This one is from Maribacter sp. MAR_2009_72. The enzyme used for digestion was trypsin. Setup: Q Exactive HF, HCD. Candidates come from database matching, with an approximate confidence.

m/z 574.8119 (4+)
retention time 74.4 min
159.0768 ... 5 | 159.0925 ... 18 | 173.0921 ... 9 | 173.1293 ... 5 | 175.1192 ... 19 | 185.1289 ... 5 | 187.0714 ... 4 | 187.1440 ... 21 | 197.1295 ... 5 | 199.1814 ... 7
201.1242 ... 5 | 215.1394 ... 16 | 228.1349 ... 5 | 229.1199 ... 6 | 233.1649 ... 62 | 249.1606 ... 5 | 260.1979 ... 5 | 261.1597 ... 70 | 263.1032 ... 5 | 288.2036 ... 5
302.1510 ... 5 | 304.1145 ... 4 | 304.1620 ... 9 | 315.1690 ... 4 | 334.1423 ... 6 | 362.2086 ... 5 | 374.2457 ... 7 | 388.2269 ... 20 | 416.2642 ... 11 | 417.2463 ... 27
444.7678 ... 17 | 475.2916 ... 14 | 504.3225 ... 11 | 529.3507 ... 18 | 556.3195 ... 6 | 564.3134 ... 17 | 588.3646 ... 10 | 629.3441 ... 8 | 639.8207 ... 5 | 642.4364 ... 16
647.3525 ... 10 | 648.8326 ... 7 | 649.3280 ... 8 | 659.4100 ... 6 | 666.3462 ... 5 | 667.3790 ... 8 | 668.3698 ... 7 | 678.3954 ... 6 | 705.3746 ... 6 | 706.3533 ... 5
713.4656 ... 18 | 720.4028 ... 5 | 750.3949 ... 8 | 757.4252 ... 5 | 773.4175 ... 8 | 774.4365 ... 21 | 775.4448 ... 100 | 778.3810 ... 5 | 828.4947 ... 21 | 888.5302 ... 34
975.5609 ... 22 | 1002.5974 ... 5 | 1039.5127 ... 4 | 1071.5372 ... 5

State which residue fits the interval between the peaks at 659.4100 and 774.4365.
The two peaks differ by 115.0265; this matches aspartate (D), residue mass 115.0269.

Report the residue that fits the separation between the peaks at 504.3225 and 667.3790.
With a residue mass of 163.0633, tyrosine (Y) matches the gap of 163.0565.

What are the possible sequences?
#1 KLYVYADGEKEIIDAINTLK - 90%

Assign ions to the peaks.
774.4365 = y7, 388.2269 = b3-NH3, 475.2916 = y4, 504.3225 = b4, 588.3646 = y5, 667.3790 = b5, 648.8326 = b11(2+), 659.4100 = y6, 705.3746 = b12(2+), 556.3195 = y10-H2O(2+), 720.4028 = b6-H2O, 639.8207 = b11-H2O(2+), 260.1979 = y2, 1039.5127 = b9
Likely co-fragmented peptide: ATFDALLQLR (2+, m/z 574.33): 173.0921 = b2, 175.1192 = y1, 288.2036 = y2, 416.2642 = y3, 529.3507 = y4, 642.4364 = y5, 713.4656 = y6, 828.4947 = y7, 975.5609 = y8